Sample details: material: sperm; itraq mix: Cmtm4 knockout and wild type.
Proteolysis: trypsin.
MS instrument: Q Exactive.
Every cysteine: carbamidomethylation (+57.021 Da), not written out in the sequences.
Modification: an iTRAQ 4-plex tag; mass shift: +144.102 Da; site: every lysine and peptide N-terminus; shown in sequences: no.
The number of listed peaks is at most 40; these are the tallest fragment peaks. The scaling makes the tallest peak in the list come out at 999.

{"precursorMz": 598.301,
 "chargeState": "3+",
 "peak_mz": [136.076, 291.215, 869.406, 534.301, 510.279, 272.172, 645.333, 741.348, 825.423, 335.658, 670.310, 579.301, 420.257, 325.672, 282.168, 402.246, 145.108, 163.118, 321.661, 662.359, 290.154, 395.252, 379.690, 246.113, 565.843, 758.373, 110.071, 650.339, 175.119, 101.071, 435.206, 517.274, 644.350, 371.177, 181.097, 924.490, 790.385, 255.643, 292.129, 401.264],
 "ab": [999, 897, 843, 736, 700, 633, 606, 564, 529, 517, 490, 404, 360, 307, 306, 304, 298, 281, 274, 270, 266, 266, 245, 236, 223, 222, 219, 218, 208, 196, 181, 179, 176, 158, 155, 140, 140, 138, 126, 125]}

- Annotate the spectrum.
  291.215,y1 +K
420.257,y2 +E
534.301,y3 +N
662.359,y4 +Q
825.423,y5 +Y
924.490,y6 +V
282.168,b1 +H
395.252,b2 +I
510.279,b3 +D
255.643,b3²⁺
670.310,b4 +C
335.658,b4²⁺
741.348,b5 +A
371.177,b5²⁺
869.406,b6 +Q
435.206,b6²⁺
402.246,y2-H2O
517.274,y3-NH3
644.350,y4-H2O
645.333,y4-NH3
292.129,internal-YQ
101.071,Q immonium
110.071,H immonium
136.076,Y immonium
145.108,cleaved tag

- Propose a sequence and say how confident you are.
  1) HIDCAQVYQNEK - almost certain, 99%

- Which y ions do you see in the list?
  y1, y2, y3, y4, y5 and y6.